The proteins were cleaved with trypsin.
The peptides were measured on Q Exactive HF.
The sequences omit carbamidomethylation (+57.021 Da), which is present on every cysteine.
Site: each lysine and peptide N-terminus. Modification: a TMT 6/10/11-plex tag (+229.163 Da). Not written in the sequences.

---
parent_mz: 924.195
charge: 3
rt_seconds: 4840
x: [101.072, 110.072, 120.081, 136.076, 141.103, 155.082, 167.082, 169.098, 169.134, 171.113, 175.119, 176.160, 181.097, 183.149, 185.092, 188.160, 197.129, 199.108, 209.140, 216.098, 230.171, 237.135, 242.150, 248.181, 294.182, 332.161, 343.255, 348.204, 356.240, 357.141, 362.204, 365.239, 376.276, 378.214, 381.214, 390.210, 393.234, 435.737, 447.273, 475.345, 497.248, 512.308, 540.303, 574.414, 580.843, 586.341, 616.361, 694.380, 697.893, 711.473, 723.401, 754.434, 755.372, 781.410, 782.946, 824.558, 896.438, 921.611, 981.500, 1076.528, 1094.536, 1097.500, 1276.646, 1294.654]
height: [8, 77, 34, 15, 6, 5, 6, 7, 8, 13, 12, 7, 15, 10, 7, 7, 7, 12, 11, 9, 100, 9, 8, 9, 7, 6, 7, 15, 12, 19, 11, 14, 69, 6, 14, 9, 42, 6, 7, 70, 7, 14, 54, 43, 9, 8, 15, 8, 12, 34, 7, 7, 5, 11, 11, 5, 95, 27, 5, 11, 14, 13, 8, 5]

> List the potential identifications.
- YFPGSDPTLSVLQNTPIHVVK (confidence 0.99)

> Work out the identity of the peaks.
101.072,imm(Q)
110.072,imm(H)
120.081,imm(F)
136.076,imm(Y)
155.082,int(PG)
171.113,int(PT-CO)
181.097,int(PT-H2O)
199.108,int(PT)
209.140,int(HV-CO)
216.098,int(NT)
230.171,tag ion
237.135,int(HV)
242.150,int(LQ)
348.204,int(PIH)
356.240,y4++
357.141,int(PGSD)
365.239,a1
376.276,y1
393.234,b1
447.273,int(PIHV)
475.345,y2
512.308,a2
540.303,b2
574.414,y3
694.380,b4
711.473,y4
781.410,b5
824.558,y5
896.438,b6
921.611,y6
1076.528,b8-H2O
1094.536,b8
1276.646,b10-H2O
1294.654,b10

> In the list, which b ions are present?
b1, b2, b4, b5, b6, b8 and b10.